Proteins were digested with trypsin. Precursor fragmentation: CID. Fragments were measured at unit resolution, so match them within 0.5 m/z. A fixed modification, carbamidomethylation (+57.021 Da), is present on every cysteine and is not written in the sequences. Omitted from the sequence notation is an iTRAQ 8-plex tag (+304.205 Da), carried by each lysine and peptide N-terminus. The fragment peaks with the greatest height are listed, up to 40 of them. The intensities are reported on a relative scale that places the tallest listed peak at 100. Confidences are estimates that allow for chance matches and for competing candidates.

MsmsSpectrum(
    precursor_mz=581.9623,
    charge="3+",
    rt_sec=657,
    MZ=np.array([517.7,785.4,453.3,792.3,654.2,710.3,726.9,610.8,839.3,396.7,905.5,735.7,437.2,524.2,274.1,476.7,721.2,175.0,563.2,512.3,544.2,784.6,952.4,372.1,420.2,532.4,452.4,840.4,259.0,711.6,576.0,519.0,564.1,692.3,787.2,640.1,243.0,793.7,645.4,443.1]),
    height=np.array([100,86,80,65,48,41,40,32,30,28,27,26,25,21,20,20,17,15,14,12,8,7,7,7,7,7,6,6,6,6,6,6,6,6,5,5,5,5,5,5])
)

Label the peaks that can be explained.
- y1, 175.0
- y2, 274.1
- b5^2, 396.7
- y3, 437.2
- b6^2, 453.3
- y8^2, 476.7
- y9^2, 512.3
- b7^2, 517.7
- y4, 524.2
- y5-18, 563.2
- y5-18 M+1, 564.1
- parent-18^3, 576.0
- b9^2, 610.8
- b10-18^2, 645.4
- b10^2, 654.2
- y6-18, 692.3
- y6, 710.3
- b4, 721.2
- b11-18^2, 726.9
- b11^2, 735.7
- b12^2, 785.4
- b5, 792.3
- y7, 839.3
- y7 M+1, 840.4
- b6, 905.5
- y8, 952.4

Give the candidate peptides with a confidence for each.
SDDVALEEGSYVR
P(correct): 99%

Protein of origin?
Transcription elongation factor SPT5 (SPT5, P27692), residues 377 to 389.

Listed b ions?
b4, b5, b6, b7, b9, b10, b11 and b12.

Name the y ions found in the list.
y1, y2, y3, y4, y6, y7, y8 and y9.